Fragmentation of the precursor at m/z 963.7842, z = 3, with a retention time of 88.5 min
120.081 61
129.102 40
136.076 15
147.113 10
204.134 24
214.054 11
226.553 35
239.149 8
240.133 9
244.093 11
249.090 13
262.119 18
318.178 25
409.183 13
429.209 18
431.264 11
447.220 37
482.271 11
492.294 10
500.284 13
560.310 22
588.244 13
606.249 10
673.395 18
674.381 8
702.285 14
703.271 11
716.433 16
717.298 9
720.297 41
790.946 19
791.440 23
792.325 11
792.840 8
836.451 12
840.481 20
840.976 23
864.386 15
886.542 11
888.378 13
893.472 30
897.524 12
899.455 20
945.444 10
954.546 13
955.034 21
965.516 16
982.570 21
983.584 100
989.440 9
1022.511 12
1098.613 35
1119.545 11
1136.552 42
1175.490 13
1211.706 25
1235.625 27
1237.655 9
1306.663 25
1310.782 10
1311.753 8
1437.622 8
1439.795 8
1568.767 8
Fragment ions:
m/z 147.113: y1
m/z 204.134: y2
m/z 318.178: y3
m/z 447.220: y4
m/z 560.310: y5
m/z 673.395: y6
m/z 836.451: y7
m/z 893.472: y8
m/z 1022.511: y9
m/z 1136.552: y10
m/z 1235.625: y11
m/z 1306.663: y12
m/z 249.090: b2
m/z 606.249: b7
m/z 720.297: b8
m/z 888.378: b10
m/z 989.440: b11
m/z 1175.490: b13
m/z 129.102: y1-H2O
m/z 429.209: y4-H2O
m/z 1119.545: y10-NH3
m/z 588.244: b7-H2O
m/z 702.285: b8-H2O
m/z 703.271: b8-NH3
m/z 244.093: int. NE
m/z 262.119: int. FN
m/z 120.081: imm(F)
m/z 136.076: imm(Y)
Rank 1: TM[Oxidation]GGGSVNPATGEFNFAVNEGYLIENGK
Chance of being right: 99%
Modified residues: oxidation on M2; Formula: C125H189N33O44S; Backbone bonds with an ion: 18 of 27; From protein: Zn-dependent protease-like protein (Ferpe_1909, H9UEL5); Protein positions: 375-402; Taxon: Fervidobacterium pennivorans; Stretches of unproven order: T1-M2, G3-V7, P9-A10, G12-E13, F14-F16

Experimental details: The sample is from Fervidobacterium pennivorans DSM 9078. Experimental condition: strain: DSM 9078; genome: CP003260. Digest: trypsin. Instrument used: Orbitrap Exploris 480.